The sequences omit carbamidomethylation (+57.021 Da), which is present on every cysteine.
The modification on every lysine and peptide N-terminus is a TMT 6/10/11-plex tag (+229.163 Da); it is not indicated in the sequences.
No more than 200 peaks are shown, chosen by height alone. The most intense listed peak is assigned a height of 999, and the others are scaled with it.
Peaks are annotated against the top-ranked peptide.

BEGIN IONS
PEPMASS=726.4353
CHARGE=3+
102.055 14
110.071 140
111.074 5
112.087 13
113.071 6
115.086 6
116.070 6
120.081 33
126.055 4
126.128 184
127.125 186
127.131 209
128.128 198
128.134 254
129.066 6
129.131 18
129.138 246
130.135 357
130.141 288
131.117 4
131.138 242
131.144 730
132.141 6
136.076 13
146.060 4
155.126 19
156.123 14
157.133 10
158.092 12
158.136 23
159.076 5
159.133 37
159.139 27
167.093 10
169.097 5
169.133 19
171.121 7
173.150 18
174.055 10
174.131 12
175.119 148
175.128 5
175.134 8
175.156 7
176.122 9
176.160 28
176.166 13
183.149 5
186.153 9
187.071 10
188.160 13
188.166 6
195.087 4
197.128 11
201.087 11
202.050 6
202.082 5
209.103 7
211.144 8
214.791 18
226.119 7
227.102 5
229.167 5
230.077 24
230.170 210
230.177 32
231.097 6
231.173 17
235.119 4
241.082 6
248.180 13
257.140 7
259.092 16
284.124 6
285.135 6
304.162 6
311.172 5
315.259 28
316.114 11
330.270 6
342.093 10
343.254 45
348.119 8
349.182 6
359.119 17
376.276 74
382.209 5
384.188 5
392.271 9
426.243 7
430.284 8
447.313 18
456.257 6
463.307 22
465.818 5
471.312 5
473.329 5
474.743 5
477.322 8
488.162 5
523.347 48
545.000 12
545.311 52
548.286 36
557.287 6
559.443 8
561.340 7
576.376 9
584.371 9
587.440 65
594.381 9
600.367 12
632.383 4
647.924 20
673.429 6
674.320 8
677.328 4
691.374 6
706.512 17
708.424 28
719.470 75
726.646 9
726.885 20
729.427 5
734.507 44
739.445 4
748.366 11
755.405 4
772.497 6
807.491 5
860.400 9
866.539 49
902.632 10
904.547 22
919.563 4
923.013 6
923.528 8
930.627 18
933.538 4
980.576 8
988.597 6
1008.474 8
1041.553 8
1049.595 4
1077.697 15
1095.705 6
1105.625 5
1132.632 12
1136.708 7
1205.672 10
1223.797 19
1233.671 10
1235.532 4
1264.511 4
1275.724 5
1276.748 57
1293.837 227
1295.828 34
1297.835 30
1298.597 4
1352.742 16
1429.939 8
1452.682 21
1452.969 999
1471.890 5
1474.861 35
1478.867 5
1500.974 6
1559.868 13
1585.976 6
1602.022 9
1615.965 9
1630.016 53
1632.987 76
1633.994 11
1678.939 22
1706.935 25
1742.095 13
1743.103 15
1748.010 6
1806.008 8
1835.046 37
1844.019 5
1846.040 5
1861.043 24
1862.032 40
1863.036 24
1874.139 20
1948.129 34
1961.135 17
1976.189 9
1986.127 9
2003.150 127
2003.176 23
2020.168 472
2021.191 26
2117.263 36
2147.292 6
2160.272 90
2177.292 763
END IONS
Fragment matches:
175.12,y1 +R
304.16,y2 +E
548.29,y4 +LM
677.33,y5 +E
748.37,y6 +A
1105.63,y7 +K
1275.72,y9 +GL
1632.99,y10 +K
545.00,y10 3+
1748.01,y11 +D
1835.05,y12 +S
343.25,b1 +L
430.28,b2 +S
545.31,b3 +D
1429.94,b7
1500.97,b8 +A
1630.02,b9 +E
1874.14,b11 +LM
2003.18,b12 +E
158.09,y1-NH3
1615.97,y10-NH3
315.26,a1
1602.02,a9
2177.29,precursor
102.06,immonium E
112.09,immonium R-NH3
230.17,whole tag
126.13,tag reporter
127.13,tag reporter
127.13,tag reporter
128.13,tag reporter
128.13,tag reporter
129.13,tag reporter
129.14,tag reporter
130.14,tag reporter
130.14,tag reporter
131.14,tag reporter
131.14,tag reporter
132.14,tag reporter M+1
231.17,whole tag M+1
1633.99,y10 M+1
Match: LSDKGLKAELMER (90%)
Mods: only the fixed ones
Calculated mass: 2176.2858 Da
Error: -0.8 ppm
Matched intensity: 52%
Cleavages seen: 10 of 12
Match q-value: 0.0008
Taxon: Homo sapiens
Stretches of unproven order: G5-L6, L10-M11

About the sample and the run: The analysed material came from Homo sapiens. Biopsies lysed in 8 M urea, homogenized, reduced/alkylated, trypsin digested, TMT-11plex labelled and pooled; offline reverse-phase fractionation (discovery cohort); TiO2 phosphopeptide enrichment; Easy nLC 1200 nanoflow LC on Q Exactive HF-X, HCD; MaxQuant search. Experimental condition: material: esophageal biopsy; multiplexed: Barrett's esophagus, paired adjacent normal and non-Barrett's control biopsies. Enzymatic digestion was performed using trypsin. Instrument = Q Exactive HF-X. These are deconvoluted peaks, so an ion of higher charge, the precursor included, can appear at its 1+ m/z.